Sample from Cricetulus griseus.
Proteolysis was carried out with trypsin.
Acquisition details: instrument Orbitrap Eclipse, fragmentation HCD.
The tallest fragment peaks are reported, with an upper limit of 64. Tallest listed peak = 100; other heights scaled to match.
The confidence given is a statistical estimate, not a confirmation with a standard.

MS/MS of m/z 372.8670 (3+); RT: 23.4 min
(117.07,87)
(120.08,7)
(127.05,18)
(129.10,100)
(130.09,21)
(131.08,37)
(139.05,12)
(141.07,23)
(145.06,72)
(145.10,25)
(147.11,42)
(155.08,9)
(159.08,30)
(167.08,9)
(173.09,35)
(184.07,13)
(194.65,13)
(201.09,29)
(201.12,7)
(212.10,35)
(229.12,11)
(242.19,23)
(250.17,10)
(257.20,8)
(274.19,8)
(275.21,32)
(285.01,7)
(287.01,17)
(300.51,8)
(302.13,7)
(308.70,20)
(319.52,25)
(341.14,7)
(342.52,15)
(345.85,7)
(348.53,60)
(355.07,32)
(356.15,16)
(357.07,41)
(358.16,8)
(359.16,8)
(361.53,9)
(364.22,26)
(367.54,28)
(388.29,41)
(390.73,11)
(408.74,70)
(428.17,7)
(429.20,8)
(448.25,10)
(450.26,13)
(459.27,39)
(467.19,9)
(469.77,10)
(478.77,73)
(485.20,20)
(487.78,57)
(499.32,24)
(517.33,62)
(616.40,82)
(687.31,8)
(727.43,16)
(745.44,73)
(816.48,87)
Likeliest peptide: SAQEPSEKLK - 0.99
Formula: C47H81N13O18
Theoretical neutral mass: 1115.5823 Da
Matched intensity: 24%
Residues the ladder does not order: S1-A2, Q3-S6, K8-L9
Assigned peaks: {"147.11": "y1", "388.29": "y3", "194.65": "y3²⁺", "517.33": "y4", "159.08": "b2", "129.10": "y1-H2O", "130.09": "y1-NH3", "242.19": "y2-H2O", "499.32": "y4-H2O", "250.17": "y4-H2O²⁺", "141.07": "b2-H2O", "131.08": "a2"}